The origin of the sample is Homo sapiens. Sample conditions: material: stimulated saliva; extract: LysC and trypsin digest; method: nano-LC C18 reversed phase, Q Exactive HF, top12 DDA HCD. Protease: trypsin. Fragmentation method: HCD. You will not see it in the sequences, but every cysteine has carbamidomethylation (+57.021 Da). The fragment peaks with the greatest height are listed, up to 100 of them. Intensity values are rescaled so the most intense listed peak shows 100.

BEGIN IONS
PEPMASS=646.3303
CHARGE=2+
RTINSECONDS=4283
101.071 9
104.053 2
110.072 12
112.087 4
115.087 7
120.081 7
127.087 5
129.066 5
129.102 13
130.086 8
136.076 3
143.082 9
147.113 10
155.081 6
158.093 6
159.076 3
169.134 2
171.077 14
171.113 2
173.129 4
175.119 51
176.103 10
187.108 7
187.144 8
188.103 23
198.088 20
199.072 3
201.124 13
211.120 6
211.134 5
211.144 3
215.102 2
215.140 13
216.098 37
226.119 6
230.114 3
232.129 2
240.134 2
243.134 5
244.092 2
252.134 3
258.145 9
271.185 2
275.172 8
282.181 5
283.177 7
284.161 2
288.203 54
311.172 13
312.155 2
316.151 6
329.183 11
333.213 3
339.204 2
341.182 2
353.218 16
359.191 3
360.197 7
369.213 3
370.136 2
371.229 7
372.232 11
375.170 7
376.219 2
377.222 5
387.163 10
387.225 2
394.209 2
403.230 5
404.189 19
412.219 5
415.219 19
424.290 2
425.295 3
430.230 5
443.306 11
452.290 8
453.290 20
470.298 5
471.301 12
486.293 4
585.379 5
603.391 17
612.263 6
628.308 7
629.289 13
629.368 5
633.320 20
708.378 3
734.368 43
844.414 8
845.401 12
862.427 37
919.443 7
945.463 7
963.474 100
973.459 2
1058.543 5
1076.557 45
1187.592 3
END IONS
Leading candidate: NTLTQTTEN[+0.9840]LR, confident
Modifications: deamidation on N9 | Elemental formula: C52H90N16O22 | Monoisotopic mass: 1290.6416 Da | Intensity explained: 54% | Bonds covered: 8 of 10 | Species: Homo sapiens | Neutral mass: 1290.646 Da
Identified fragments: 101.071 immonium Q; 112.087 immonium R-NH3; 158.093 y1-NH3; 175.119 y1; 187.144 internal TL-CO; 188.103 a2; 198.088 b2-H2O; 199.072 b2-NH3; 215.140 internal TL; 216.098 b2; 230.114 internal TQ; 288.203 y2; 311.172 b3-H2O; 312.155 b3-NH3; 329.183 b3; 403.230 y3; 412.219 b4-H2O; 430.230 b4; 633.320 y5; 734.368 y6; 844.414 y7-H2O; 845.401 y7-NH3; 862.427 y7; 945.463 y8-H2O; 963.474 y8; 1058.543 y9-H2O; 1076.557 y9